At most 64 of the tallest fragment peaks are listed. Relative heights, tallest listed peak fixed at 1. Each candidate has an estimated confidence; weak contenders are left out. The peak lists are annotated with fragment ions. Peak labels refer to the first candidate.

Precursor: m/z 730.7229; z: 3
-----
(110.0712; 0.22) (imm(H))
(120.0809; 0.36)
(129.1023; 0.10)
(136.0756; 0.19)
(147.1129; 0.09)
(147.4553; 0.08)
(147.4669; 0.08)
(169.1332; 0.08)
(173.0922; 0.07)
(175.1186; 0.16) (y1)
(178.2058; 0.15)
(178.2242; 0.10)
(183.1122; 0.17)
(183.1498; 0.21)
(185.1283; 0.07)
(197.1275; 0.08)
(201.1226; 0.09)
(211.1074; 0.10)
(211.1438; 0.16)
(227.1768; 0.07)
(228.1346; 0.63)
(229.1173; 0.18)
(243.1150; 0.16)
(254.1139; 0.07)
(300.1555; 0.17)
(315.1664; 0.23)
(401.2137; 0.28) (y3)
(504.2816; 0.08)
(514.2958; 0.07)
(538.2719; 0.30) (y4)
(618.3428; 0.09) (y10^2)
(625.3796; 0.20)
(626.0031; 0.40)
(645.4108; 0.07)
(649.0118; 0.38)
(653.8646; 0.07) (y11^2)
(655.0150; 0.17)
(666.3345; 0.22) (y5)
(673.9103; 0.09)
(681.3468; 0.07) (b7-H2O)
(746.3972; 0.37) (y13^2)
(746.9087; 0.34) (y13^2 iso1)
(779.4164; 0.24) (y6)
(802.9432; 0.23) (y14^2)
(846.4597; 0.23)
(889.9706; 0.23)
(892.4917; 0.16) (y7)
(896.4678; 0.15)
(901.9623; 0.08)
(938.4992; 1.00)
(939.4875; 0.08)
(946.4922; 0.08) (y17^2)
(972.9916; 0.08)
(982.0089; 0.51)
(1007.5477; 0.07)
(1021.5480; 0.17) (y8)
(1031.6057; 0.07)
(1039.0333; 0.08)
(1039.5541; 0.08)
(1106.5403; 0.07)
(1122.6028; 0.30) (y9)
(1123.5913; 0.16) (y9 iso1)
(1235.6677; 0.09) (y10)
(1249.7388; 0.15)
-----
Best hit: NSPSSLIGQALTEILQHPER
Match confidence: 0.99
Mods: none; Monoisotopic mass: 2189.1440 Da; Precursor error: +1.3 ppm; Explained intensity: 31%; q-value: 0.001; Measured neutral mass: 2189.147 Da; Order taken from the database: N1-P3, S4-L6, G8-Q9, P18-E19

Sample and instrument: Sample conditions: run type: standard; material: synthetic tryptic peptide pool. Note that the data were acquired on Orbitrap Fusion ETD with HCD fragmentation. Origin: chemical peptide synthesis.